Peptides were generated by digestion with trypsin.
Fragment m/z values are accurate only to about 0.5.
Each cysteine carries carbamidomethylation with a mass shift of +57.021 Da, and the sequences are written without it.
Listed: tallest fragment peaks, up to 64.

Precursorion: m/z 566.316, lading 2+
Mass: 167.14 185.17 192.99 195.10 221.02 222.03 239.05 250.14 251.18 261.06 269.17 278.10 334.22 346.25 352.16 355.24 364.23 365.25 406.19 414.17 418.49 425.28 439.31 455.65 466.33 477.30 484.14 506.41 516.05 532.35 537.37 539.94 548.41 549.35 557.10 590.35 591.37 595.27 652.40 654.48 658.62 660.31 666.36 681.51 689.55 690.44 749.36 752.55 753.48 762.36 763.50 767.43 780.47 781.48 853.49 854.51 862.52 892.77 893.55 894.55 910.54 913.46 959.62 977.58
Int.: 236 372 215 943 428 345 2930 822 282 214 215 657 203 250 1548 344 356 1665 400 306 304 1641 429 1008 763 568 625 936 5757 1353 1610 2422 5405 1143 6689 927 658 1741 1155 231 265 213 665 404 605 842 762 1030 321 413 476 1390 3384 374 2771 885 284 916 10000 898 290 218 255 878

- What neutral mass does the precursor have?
  1130.617 Da, found by subtracting 1.00728 from the m/z and multiplying the difference by 2.

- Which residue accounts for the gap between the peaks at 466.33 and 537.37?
  Spacing 71.04 -> alanine (A), residue mass 71.04.

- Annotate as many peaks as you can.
  y3+ (365.25) | y4+ (466.33) | y5+ (537.37) | y5++ (269.17) | y6+ (652.40) | y7+ (780.47) | y8+ (893.55) | y9++ (516.05) | b2+ (239.05) | b3+ (352.16) | b5+ (595.27) | b6+ (666.36) | b7+ (767.43) | b9+ (977.58) | y2-H2O+ (250.14) | y7-H2O+ (762.36) | y7-NH3+ (763.50) | b3-H2O+ (334.22) | b7-H2O+ (749.36) | b9-H2O+ (959.62) | precursor-H2O++ (557.10) | y7+ isotope (781.48) | y8+ isotope (894.55)

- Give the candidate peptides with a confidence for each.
  THLQDATPIK(+8)
How sure: firm